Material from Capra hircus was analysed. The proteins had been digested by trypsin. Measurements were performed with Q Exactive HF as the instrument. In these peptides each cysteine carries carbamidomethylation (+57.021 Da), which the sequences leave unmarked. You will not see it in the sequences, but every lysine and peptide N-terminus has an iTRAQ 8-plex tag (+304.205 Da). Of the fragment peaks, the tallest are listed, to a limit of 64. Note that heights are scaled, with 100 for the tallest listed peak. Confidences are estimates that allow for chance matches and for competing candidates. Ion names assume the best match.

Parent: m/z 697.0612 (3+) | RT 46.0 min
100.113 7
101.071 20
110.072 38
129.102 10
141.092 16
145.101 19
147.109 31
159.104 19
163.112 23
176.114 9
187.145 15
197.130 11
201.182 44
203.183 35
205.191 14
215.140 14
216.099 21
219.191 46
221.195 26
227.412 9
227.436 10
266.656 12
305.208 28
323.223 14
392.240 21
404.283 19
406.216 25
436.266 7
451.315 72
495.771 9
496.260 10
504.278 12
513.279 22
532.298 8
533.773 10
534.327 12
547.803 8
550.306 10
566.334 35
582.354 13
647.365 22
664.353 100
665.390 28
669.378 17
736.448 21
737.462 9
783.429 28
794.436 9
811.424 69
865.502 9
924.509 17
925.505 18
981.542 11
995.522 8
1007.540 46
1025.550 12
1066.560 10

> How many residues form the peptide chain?
14 residues long.

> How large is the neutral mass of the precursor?
First m/z − 1.00728, then × 3: 2088.162 Da.

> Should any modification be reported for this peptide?
None to report.

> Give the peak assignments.
  451.315 y1 +K
  566.334 y2 +D
  736.448 y4 +AV
  392.240 b1 +S
  550.306 b3 +TG
  664.353 b4 +N
  811.424 b5 +F
  924.509 b6 +L
  1025.550 b7 +T
  532.298 b3-H2O
  1007.540 b7-H2O
  783.429 a5
  101.071 immonium Q
  305.208 tag ion
  925.505 b6 iso1

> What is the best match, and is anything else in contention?
* STGNFLTLSQAVDK	firm

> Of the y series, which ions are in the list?
y1, y2 and y4.

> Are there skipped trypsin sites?
Count: 0.